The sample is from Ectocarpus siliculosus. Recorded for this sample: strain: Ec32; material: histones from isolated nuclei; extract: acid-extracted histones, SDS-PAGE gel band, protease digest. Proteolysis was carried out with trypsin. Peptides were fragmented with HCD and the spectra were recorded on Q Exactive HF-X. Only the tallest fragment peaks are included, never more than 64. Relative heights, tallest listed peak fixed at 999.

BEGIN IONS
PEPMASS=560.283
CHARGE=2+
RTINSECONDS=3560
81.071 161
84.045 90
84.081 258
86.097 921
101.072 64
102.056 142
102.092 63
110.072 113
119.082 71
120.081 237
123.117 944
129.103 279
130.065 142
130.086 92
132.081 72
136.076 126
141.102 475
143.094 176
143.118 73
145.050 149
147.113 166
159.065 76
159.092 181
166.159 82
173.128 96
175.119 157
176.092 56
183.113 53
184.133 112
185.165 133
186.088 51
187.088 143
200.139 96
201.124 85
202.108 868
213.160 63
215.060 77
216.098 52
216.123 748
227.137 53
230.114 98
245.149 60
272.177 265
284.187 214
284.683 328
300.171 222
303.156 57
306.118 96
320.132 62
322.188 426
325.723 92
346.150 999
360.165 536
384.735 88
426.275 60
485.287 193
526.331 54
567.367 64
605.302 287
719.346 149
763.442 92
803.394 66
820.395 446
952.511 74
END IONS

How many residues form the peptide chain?
Its length is 9 residues.

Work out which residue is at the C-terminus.
R, that is, arginine.

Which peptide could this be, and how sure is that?
LWTNPAN(deam)FR 98%

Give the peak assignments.
175.119 -> y_1; 322.188 -> y_2; 605.302 -> y_5; 303.156 -> y_5(2+); 719.346 -> y_6; 820.395 -> y_7; 300.171 -> b_2; 272.177 -> a_2; 86.097 -> imm(L/I); 120.081 -> imm(F); 159.092 -> imm(W)

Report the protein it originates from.
Eukaryotic elongation factor-1 B gamma (EEF1Bgamma, D7G6C4), residues 5 to 13.

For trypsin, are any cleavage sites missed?
None.

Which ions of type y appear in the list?
y1, y2, y5, y6 and y7.